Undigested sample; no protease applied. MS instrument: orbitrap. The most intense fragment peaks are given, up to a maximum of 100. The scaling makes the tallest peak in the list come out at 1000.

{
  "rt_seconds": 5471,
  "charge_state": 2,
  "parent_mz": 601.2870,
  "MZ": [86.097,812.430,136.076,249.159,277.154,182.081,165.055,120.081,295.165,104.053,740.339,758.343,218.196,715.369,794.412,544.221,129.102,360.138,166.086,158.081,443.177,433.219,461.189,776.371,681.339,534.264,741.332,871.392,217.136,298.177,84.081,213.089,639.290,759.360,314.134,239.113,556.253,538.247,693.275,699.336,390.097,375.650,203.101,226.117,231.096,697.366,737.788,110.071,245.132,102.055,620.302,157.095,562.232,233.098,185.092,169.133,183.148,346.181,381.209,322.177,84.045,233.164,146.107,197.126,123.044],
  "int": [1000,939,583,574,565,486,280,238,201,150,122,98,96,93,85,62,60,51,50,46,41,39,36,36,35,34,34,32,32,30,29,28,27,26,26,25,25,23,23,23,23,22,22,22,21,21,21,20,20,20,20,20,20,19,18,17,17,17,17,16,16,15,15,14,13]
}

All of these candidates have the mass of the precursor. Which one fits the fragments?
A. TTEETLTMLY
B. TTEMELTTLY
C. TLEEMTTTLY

Choose A, TTEETLTMLY. Tally of matched b and y ions: 6 for A, 3 for B and 2 for C.

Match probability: 99%
Fragment matches:
84.045,immonium E-H2O
86.097,immonium L/I
102.055,immonium E
104.053,immonium M
136.076,immonium Y
182.081,y1+
185.092,b2-H2O+
203.101,b2+
213.089,int TE-H2O
217.136,int ML-CO
231.096,int TE
233.098,int TM
245.132,int ML
277.154,y2-H2O+
295.165,y2+
314.134,b3-H2O+
346.181,int LTM
360.138,int TEE
443.177,b4-H2O+
461.189,b4+
544.221,b5-H2O+
562.232,b5+
758.343,b7-H2O+
776.371,b7+